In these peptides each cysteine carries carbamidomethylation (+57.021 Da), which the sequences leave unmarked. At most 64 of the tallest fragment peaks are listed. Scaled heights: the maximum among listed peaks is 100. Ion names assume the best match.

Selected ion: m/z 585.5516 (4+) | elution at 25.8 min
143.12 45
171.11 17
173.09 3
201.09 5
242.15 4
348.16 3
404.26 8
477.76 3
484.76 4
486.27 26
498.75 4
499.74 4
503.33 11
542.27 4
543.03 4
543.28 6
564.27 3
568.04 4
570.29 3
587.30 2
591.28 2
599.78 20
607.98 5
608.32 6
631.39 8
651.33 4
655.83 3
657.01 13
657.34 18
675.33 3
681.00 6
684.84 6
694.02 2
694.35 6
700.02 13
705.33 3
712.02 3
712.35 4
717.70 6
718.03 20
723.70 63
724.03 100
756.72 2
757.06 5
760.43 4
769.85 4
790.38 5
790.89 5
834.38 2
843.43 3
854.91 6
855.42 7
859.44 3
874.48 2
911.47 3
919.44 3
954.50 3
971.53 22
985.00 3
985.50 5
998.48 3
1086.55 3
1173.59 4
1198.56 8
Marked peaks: y3 at 404.26 | y4 at 503.33 | y5 at 631.39 | y6 at 760.43 | y7 at 874.48 | y8 at 971.53 | y8^2+ at 486.27 | y9 at 1086.55 | y10 at 1173.59 | y10^2+ at 587.30 | y11^2+ at 655.83 | y14^3+ at 570.29 | y15^2+ at 911.47 | y15^3+ at 607.98 | y16^2+ at 985.00 | y16^3+ at 657.01 | y17^3+ at 700.02 | y18^3+ at 723.70 | y18^4+ at 543.03 | y19^3+ at 756.72 | b2 at 171.11 | b3 at 242.15 | b12^2+ at 684.84 | b14^2+ at 790.38 | b15^2+ at 854.91 | y8-NH3 at 954.50 | y8-NH3^2+ at 477.76 | a2 at 143.12 | int(AE-CO) at 173.09 | int(AE) at 201.09 | int(AEF) at 348.16 | y18^4+ M+1 at 543.28 | y15^3+ M+1 at 608.32 | y16^3+ M+1 at 657.34 | y18^3+ M+1 at 724.03 | y19^3+ M+1 at 757.06 | b14^2+ M+1 at 790.89 | b15^2+ M+1 at 855.42 | y16^2+ M+1 at 985.50
Suggested sequence: AVAEFLNRQHSDPNEQVTRK
Confidence in the match: very high, 99%
Formula: C99H159N33O33; Precursor error: -0.2 ppm; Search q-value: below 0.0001; Protein: Transcription factor AP-2-alpha (TFAP2A, P05549); Location: 316-335; Precursor neutral mass: 2338.177 Da; Order not shown by the fragments: N7-Q9, T18-K20

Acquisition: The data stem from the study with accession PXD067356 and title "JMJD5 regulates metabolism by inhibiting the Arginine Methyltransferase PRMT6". The study's record names Homo sapiens and Mus musculus. The sample: genotype: JMJD5 catalytically dead mutant. The protein sample was treated with trypsin for digestion. Run on Orbitrap Fusion Lumos, fragmented with HCD.